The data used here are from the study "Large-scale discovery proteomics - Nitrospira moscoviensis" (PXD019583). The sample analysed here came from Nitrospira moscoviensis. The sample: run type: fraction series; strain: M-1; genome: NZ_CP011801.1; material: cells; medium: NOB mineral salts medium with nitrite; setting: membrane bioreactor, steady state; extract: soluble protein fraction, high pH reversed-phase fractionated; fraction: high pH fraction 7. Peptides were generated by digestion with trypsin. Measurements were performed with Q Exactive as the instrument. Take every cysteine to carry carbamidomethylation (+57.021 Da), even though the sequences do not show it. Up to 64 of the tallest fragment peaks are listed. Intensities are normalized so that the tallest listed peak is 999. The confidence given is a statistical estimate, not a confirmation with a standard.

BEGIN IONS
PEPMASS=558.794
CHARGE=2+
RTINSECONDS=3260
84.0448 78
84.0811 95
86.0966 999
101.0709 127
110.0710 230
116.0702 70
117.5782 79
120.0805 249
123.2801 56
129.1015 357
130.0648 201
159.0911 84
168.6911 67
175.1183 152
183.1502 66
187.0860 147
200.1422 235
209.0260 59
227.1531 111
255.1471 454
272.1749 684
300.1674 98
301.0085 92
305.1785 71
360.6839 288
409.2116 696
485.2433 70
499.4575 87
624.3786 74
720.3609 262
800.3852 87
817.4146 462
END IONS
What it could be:
  WLPPNGFTGK 90%
Modified residues: none; Theoretical neutral mass: 1115.5764 Da; Explained intensity: 64%; Protein: Activator of Hsp90 ATPase 1 family protein (NITMOv2_1380, A0A0K2GB41); Taxon: Nitrospira moscoviensis; Precursor neutral mass: 1115.573 Da
What each peak is:
- 84.0811: imm K-NH3
- 86.0966: imm L/I
- 120.0805: imm F
- 129.1015: y1-H2O
- 159.0911: imm W
- 272.1749: a2
- 300.1674: b2
- 305.1785: y3
- 360.6839: y7++
- 409.2116: y8++
- 720.3609: y7
- 800.3852: y8-NH3
- 817.4146: y8